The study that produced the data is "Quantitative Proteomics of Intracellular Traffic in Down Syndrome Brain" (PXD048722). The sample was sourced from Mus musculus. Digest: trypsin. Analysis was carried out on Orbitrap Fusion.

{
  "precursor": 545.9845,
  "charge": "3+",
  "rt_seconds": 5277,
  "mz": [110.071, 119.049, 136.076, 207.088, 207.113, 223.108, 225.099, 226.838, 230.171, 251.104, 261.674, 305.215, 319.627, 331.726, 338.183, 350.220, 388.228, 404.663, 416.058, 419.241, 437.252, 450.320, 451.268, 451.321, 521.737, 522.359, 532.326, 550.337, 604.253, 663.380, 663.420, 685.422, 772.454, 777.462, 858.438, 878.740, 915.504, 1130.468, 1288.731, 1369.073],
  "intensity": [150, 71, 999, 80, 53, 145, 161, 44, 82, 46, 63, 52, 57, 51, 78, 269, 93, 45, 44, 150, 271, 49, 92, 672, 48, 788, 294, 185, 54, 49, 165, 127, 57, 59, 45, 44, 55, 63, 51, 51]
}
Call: VIHSILNSSYAK(tmtpro) - 99%
Formula: C68[13C]7H123N17[15N]2O21 | Monoisotopic mass: 1634.9316 Da | Mass error: +0.0 ppm | Intensity explained: 81% | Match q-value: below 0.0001 | Order taken from the database: V1-H3
Ions assigned:
136.076  Y immonium
522.359  y2
451.321  y1
532.326  b5-H2O
437.252  b4
350.220  b3
550.337  b5
663.420  b6
225.099  internal HS
110.071  H immonium
419.241  b4-H2O
223.108  internal SY-CO
685.422  y3
451.268  internal IHSI
207.088  internal HS-H2O
338.183  internal IHS
777.462  b7
772.454  y4
305.215  cleaved tag
251.104  internal SY